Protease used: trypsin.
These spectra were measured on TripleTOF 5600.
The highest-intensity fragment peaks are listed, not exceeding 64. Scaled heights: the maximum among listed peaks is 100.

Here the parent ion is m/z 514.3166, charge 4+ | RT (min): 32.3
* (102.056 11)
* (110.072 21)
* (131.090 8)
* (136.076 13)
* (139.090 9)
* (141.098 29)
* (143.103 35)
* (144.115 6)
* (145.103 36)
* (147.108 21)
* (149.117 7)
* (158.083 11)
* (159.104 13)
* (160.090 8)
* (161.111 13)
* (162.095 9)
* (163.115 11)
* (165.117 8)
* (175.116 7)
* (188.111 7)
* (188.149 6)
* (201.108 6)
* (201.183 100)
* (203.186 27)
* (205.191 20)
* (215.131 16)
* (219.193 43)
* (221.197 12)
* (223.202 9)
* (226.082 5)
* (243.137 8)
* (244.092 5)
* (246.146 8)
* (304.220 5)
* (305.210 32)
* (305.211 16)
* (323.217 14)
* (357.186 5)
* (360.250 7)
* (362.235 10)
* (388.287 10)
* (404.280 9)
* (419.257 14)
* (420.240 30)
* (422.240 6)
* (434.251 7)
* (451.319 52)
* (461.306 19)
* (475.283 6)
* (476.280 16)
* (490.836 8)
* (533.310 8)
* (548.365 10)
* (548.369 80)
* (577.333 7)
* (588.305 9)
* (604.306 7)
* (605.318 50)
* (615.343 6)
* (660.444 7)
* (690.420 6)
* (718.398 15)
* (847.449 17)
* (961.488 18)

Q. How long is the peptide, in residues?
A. The peptide has 10 residues.

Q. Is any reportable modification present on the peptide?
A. Yep: an iTRAQ 8-plex tag on the N-terminus, an iTRAQ 8-plex tag on K8 and an iTRAQ 8-plex tag on K10.

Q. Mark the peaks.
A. 451.319 = y1, 548.369 = y2, 490.836 = y3 2+, 419.257 = b1, 476.280 = b2, 605.318 = b3, 718.398 = b4, 847.449 = b5, 961.488 = b6, 577.333 = a3, 102.056 = Imm-E, 305.211 = tag ion

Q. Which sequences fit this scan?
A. {"[iTRAQ8plex]-NGELENIK[iTRAQ8plex]PK[iTRAQ8plex]": "confident, 99%"}

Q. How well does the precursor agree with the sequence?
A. Error +3.6 ppm vs. calculated m/z 514.3148.

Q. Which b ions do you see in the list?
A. b1, b2, b3, b4, b5 and b6.

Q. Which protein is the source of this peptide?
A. Platelet-activating factor acetylhydrolase IB subunit alpha2 (PAFAH1B2, P68402), residues 87 to 96.